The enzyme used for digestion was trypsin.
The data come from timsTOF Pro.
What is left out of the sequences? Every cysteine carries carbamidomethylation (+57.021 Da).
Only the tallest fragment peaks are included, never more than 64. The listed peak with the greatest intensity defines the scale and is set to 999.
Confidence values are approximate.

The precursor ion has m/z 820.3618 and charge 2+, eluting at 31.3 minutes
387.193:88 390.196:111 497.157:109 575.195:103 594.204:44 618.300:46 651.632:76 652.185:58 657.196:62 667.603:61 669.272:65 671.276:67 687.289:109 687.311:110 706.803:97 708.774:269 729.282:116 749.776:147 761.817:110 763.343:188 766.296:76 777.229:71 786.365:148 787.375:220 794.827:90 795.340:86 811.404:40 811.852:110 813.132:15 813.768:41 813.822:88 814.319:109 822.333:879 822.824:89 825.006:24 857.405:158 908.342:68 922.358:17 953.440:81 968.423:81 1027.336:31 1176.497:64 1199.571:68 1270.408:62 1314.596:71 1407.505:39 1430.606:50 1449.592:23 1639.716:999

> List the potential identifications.
NPNDDLNAVEGNPDR [confident]

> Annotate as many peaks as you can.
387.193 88 y3+
390.196 111 ?
497.157 109 ?
575.195 103 ?
594.204 44 ?
618.300 46 ?
651.632 76 ?
652.185 58 ?
657.196 62 ?
667.603 61 ?
669.272 65 b6+
671.276 67 ?
687.289 109 ?
687.311 110 y6+
706.803 97 ?
708.774 269 ?
729.282 116 ?
749.776 147 ?
761.817 110 ?
763.343 188 y14++
766.296 76 b7-NH3+
777.229 71 ?
786.365 148 y7+
787.375 220 ?
794.827 90 ?
795.340 86 ?
811.404 40 ?
811.852 110 p-NH3++
813.132 15 ?
813.768 41 ?
813.822 88 ?
814.319 109 ?
822.333 879 ?
822.824 89 ?
825.006 24 ?
857.405 158 y8+
908.342 68 ?
922.358 17 ?
953.440 81 b9+
968.423 81 ?
1027.336 31 ?
1176.497 64 ?
1199.571 68 y11+
1270.408 62 ?
1314.596 71 y12+
1407.505 39 ?
1430.606 50 ?
1449.592 23 ?
1639.716 999 p+

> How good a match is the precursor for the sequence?
Error -8.7 ppm vs. calculated m/z 820.3690.

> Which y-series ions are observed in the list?
y3, y6, y7, y8, y11, y12 and y14.